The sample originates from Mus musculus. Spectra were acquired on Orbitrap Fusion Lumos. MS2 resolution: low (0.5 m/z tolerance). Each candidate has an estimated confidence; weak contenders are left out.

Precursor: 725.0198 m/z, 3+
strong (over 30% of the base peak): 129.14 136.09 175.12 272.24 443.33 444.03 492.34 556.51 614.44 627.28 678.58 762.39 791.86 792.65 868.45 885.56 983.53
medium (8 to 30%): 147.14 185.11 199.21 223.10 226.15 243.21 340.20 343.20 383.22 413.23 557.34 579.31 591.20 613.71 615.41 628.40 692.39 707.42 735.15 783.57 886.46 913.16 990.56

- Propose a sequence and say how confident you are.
  YSNQNLEDLIPPRPPS[+79.9663]PR
Probability correct: 0.99

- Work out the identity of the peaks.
  m/z 272.24: y2
m/z 136.09: imm. Y
m/z 885.56: y8-H3PO4
m/z 175.12: y1
m/z 556.51: y10-H3PO4++
m/z 678.58: y12-H3PO4++
m/z 983.53: y8
m/z 492.34: y8++
m/z 735.15: y13-H3PO4++
m/z 913.16: y16-H3PO4++
m/z 579.31: a5
m/z 223.10: a2